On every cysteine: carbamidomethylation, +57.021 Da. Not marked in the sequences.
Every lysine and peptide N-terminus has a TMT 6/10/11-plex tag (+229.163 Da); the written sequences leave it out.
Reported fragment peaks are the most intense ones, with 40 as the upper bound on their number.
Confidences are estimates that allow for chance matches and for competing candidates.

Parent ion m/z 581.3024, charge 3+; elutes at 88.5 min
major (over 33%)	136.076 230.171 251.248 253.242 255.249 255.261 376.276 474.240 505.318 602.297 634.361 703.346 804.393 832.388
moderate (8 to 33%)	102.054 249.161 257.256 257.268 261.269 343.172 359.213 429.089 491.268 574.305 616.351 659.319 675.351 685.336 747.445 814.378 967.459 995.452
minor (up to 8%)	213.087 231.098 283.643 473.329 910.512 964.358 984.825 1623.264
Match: EDQTEYIEEK
Reliability: high, 99%
Chemical formula: C70[13C]8H122N14[15N]2O28 | Share of listed intensity explained: 70% | Backbone bonds with an ion: 9 of 9 | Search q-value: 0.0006 | From protein: Heat shock protein 90, alpha (cytosolic), class B member 1 (A0A3Q2DPU2) | Position in protein: 186-195 | Order not shown by the fragments: none
Fragment assignments:
832.388	b5
634.361	y3
136.076	imm Y
474.240	b2
376.276	y1
602.297	b3
230.171	cleaved tag
703.346	b4
505.318	y2
804.393	a5
685.336	b4-H2O
995.452	b6
967.459	a6
747.445	y4
616.351	y3-H2O
675.351	a4
102.054	imm E
359.213	b1
574.305	a3
814.378	b5-H2O
231.098	internal TE
213.087	internal TE-H2O
910.512	y5

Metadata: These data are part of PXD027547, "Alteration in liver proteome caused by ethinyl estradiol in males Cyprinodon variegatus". The sample was taken from Cyprinodon variegatus. The sample: run type: fraction series; material: liver; sex: male; TMT mix: 5 ethinyl estradiol 100 ng/L pools and 5 solvent control (DMSO) pools; time: 7 days exposure. Cleaved with trypsin. The mass spectrometer was LTQ Orbitrap Elite.